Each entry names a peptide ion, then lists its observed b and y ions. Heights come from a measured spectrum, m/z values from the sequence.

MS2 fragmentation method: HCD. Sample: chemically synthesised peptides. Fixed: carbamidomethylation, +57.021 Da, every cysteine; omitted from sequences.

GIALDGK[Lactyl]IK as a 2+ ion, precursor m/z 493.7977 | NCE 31
171.11[1000] b2
632.36[844] y5
816.48[716] y7
745.45[527] y6
242.15[494] b3
517.33[372] y4
147.11[185] y1
260.20[129] y2
460.31[32] y3
355.23[17] b4
470.26[16] b5
727.40[13] b7
316.68[11] y5++
408.74[5] y7++
840.48[3] b8
527.28[1] b6

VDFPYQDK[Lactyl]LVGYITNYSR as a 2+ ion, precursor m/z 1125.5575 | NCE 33
262.15[1000] y2
175.12[780] y1
973.47[732] y8
1072.54[375] y9
1888.94[300] y15
1185.63[285] y10
640.30[226] y5
1385.74[204] y11
753.39[196] y6
1500.77[184] y12
916.45[110] y7
539.26[101] y4
459.22[85] b4
1628.83[82] y13

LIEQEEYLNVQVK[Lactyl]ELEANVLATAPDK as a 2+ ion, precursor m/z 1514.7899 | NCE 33
359.19[1000] y3
715.40[597] y7
602.31[520] y6
905.43[494] b7
999.55[418] y10
1570.83[408] y14
531.28[404] y5
484.28[325] b4